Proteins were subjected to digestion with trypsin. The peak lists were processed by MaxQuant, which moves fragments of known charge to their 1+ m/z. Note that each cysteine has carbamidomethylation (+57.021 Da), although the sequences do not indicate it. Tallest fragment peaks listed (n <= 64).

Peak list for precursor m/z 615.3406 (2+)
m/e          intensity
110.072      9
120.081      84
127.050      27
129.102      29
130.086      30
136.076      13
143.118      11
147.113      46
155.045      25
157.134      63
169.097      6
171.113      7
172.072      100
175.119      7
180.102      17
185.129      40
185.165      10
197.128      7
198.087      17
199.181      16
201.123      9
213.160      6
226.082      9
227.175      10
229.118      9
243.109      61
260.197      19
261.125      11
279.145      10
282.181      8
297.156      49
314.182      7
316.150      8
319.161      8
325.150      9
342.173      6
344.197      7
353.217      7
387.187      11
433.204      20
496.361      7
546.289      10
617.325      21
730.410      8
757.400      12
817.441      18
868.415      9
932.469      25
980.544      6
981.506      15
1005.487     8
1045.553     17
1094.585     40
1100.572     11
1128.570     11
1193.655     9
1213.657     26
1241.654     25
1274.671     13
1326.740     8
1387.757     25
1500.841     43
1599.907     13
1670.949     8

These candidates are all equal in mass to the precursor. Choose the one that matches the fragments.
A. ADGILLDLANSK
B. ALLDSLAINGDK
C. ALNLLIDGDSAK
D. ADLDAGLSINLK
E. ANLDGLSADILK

B, which is ALLDSLAINGDK. b and y ion matches: 1 for A, 10 for B, 3 for C, 2 for D and 2 for E.

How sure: 99%
Peak labels:
147.113 → y1+
319.161 → y3+
433.204 → y4+
546.289 → y5+
617.325 → y6+
730.410 → y7+
817.441 → y8+
932.469 → y9+
1045.553 → y10+
185.129 → b2+
129.102 → y1-H2O+
130.086 → y1-NH3+
157.134 → a2+
316.150 → int LDS
387.187 → int DSLA